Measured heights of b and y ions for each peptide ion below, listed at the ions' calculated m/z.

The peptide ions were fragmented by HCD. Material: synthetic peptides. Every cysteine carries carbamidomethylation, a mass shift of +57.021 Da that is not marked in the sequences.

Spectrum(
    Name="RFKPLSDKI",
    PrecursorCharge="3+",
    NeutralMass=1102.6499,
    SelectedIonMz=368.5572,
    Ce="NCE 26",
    peak_list=[(132.102,40,"y1"),(260.197,21,"y2"),(265.166,40,"b4^2"),(304.177,36,"b2"),(321.708,16,"b5^2"),(336.700,41,"y6^2"),(422.737,60,"b7^2"),(432.272,100,"b3"),(462.256,54,"y4"),(486.785,81,"b8^2"),(575.340,23,"y5"),(642.409,15,"b5"),(672.393,18,"y6"),(729.441,15,"b6"),(844.468,26,"b7")]
)

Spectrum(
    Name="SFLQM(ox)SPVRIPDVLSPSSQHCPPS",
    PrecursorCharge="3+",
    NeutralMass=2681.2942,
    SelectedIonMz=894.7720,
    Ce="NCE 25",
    peak_list=[(203.103,21,"y2"),(235.108,52,"b2"),(300.155,91,"y3"),(348.192,22,"b3"),(460.186,12,"y4"),(476.250,9,"b4"),(498.714,56,"y9^2"),(531.774,26,"b9^2"),(542.230,24,"y10^2"),(588.316,13,"b10^2"),(597.245,10,"y5"),(598.772,4,"y11^2"),(623.286,11,"b5"),(636.842,4,"b11^2"),(694.356,15,"b12^2"),(710.318,5,"b6"),(725.304,4,"y6"),(743.890,35,"b13^2"),(754.346,10,"y14^2"),(800.432,13,"b14^2"),(812.336,14,"y7"),(843.948,8,"b15^2"),(888.939,10,"y16^2"),(899.368,10,"y8"),(906.439,3,"b8"),(935.990,6,"b17^2"),(986.999,24,"y18^2"),(996.420,100,"y9"),(1030.515,29,"y19^2"),(1062.540,9,"b9"),(1083.452,62,"y10"),(1104.033,26,"y20^2"),(1168.062,14,"y21^2"),(1175.624,29,"b10"),(1192.080,10,"b21^2"),(1196.536,19,"y11"),(1224.604,9,"y22^2"),(1295.605,6,"y12"),(1387.704,8,"b12"),(1410.632,3,"y13"),(1486.772,8,"b13"),(1507.685,13,"y14"),(1599.856,5,"b14"),(1686.888,7,"b15")]
)

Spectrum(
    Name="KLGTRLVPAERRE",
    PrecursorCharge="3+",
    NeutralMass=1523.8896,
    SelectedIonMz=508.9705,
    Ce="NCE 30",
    peak_list=[(148.060,19,"y1"),(230.635,100,"y3^2"),(379.201,21,"y6^2"),(384.758,22,"b7^2"),(485.277,10,"y8^2"),(611.375,8,"b11^2"),(642.363,41,"y11^2"),(698.905,47,"y12^2"),(757.395,7,"y6"),(768.509,11,"b7"),(1065.641,33,"b10")]
)

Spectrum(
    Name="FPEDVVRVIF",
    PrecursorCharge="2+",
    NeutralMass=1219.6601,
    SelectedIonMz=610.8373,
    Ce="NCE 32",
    peak_list=[(166.086,11,"y1"),(245.128,15,"b2"),(279.170,5,"y2"),(374.171,5,"b3"),(422.222,11,"b7^2"),(471.756,14,"b8^2"),(489.198,7,"b4"),(528.298,15,"b9^2"),(534.340,12,"y4"),(537.303,100,"y9^2"),(588.266,2,"b5"),(633.408,24,"y5"),(687.335,1,"b6"),(732.477,23,"y6"),(843.436,4,"b7"),(847.504,63,"y7"),(942.504,8,"b8"),(976.546,84,"y8"),(1055.588,4,"b9"),(1073.599,24,"y9")]
)

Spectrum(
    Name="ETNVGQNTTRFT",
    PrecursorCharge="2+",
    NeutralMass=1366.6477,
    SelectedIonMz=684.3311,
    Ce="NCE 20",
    peak_list=[(120.066,2,"y1"),(231.098,7,"b2"),(267.134,21,"y2"),(345.140,24,"b3"),(423.235,16,"y3"),(444.209,29,"b4"),(462.730,2,"y8^2"),(501.230,4,"b5"),(512.265,5,"y9^2"),(524.283,19,"y4"),(551.268,12,"b10^2"),(569.286,25,"y10^2"),(619.810,3,"y11^2"),(624.802,20,"b11^2"),(629.289,6,"b6"),(739.373,26,"y6"),(743.332,2,"b7"),(844.380,3,"b8"),(867.432,12,"y7"),(924.453,100,"y8"),(945.427,2,"b9"),(1023.522,16,"y9"),(1101.528,7,"b10"),(1137.565,8,"y10")]
)

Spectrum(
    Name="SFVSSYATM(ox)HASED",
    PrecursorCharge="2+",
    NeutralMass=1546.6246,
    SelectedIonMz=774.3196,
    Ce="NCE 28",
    peak_list=[(235.108,100,"b2"),(263.087,5,"y2"),(334.176,35,"b3"),(421.208,12,"b4"),(508.240,4,"b5"),(558.215,13,"y5"),(564.219,5,"y10^2"),(607.735,4,"y11^2"),(643.280,2,"b12^2"),(657.269,9,"y12^2"),(671.304,3,"b6"),(705.251,7,"y6"),(806.299,24,"y7"),(877.336,34,"y8"),(1040.399,24,"y9"),(1127.431,29,"y10"),(1198.520,3,"b11"),(1214.463,57,"y11"),(1285.552,5,"b12"),(1313.531,16,"y12")]
)

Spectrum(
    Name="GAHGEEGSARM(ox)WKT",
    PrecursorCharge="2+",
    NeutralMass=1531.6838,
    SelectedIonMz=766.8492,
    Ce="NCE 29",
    peak_list=[(248.160,12,"y2"),(266.125,67,"b3"),(323.146,22,"b4"),(434.240,3,"y3"),(452.189,29,"b5"),(550.233,3,"b11^2"),(581.231,22,"b6"),(634.290,10,"y11^2"),(638.253,4,"b7"),(702.820,91,"y12^2"),(707.320,100,"b13^2"),(725.285,4,"b8"),(737.376,4,"y5"),(738.338,6,"y13^2"),(796.322,4,"b9"),(808.413,4,"y6"),(895.445,3,"y7"),(952.467,23,"y8"),(1081.510,15,"y9"),(1099.458,4,"b11"),(1210.552,10,"y10"),(1267.574,37,"y11"),(1285.538,4,"b12")]
)

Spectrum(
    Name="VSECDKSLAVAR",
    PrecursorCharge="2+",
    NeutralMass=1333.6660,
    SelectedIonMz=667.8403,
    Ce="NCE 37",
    peak_list=[(175.119,30,"y1"),(187.108,13,"b2"),(246.156,15,"y2"),(316.150,3,"b3"),(345.224,12,"y3"),(372.740,5,"y7^2"),(416.262,29,"y4"),(430.253,2,"y8^2"),(476.181,1,"b4"),(510.269,31,"y9^2"),(529.346,32,"y5"),(574.790,11,"y10^2"),(591.208,1,"b5"),(616.378,100,"y6"),(618.306,42,"y11^2"),(719.303,1,"b6"),(744.473,55,"y7"),(806.335,2,"b7"),(859.500,47,"y8"),(990.456,2,"b9"),(1019.530,38,"y9"),(1148.573,15,"y10"),(1235.605,11,"y11")]
)

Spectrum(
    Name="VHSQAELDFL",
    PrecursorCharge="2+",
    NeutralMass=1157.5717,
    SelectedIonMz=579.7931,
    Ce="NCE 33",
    peak_list=[(132.102,25,"y1"),(237.135,27,"b2"),(262.135,1,"b5^2"),(279.170,40,"y2"),(324.167,10,"b3"),(326.656,4,"b6^2"),(383.198,2,"b7^2"),(394.197,1,"y3"),(440.712,2,"b8^2"),(452.225,11,"b4"),(523.262,28,"b5"),(530.259,1,"y9^2"),(652.305,62,"b6"),(765.389,18,"b7"),(880.416,100,"b8"),(1027.484,12,"b9")]
)

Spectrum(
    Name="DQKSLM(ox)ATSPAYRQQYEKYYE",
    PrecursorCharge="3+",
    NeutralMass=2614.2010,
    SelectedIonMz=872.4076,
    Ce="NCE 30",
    peak_list=[(148.060,13,"y1"),(244.093,73,"b2"),(311.124,100,"y2"),(372.188,22,"b3"),(459.220,46,"b4"),(474.187,18,"y3"),(572.304,18,"b5"),(602.282,33,"y4"),(719.339,13,"b6"),(731.325,11,"y5"),(733.359,8,"b13^2"),(790.376,10,"b7"),(819.383,27,"y12^2"),(861.417,15,"b15^2"),(862.899,26,"y13^2"),(891.424,5,"b8"),(913.423,25,"y14^2"),(942.949,10,"b16^2"),(948.942,26,"y15^2"),(978.456,5,"b9"),(1007.470,28,"b17^2"),(1022.447,26,"y7"),(1022.459,26,"y16^2"),(1071.518,31,"b18^2"),(1079.001,17,"y17^2"),(1122.518,36,"y18^2"),(1153.050,11,"b19^2"),(1186.565,13,"y19^2")]
)